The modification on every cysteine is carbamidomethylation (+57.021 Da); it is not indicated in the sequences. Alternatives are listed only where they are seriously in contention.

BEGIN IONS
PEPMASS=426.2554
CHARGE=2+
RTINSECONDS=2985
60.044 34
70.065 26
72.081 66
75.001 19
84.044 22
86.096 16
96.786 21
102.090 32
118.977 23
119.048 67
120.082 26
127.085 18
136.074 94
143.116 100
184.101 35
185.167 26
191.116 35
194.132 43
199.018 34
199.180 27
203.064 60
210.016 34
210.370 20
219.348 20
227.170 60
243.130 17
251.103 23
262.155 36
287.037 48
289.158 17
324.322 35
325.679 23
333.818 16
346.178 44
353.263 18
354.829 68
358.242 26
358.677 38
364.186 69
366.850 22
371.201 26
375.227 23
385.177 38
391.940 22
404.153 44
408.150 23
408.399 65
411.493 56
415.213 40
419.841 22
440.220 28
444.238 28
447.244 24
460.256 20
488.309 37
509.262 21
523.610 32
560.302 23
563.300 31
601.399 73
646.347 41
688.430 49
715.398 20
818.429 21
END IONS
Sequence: YSIILSR, 95%
PTMs: none | Molecular formula: C39H66N10O11 | Theoretical neutral mass: 850.4913 Da | Precursor error: +5.9 ppm | Explained intensity: 21% | Cleavages seen: 4 of 6 | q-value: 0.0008 | Residues the ladder does not order: S6-R7
Peak assignments: 262.16 -> y2+; 488.31 -> y4+; 601.40 -> y5+; 688.43 -> y6+; 251.10 -> b2+; 364.19 -> b3+; 346.18 -> b3-H2O+; 60.04 -> immonium S; 86.10 -> immonium L/I; 136.07 -> immonium Y

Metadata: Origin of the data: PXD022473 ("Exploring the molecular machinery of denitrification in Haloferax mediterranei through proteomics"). This one is from Haloferax mediterranei ATCC 33500. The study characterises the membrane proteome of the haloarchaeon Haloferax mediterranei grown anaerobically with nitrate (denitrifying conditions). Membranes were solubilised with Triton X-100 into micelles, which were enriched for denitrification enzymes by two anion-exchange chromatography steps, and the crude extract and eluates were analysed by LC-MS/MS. Sample details: strain: R-4 (ATCC 33500); material: membrane fraction (detergent micelles); genotype: wild type; treatment: anaerobic with 50 mM nitrate (denitrifying); time: 6 days anaerobic incubation; medium: 20% salt water with 0.5% yeast extract; extract: Triton X-100 solubilised membrane proteins; method: reversed-phase peptide LC, positive ESI QTOF, Auto MS/MS. Protease for the digest: trypsin. MS/MS fragmentation: CID.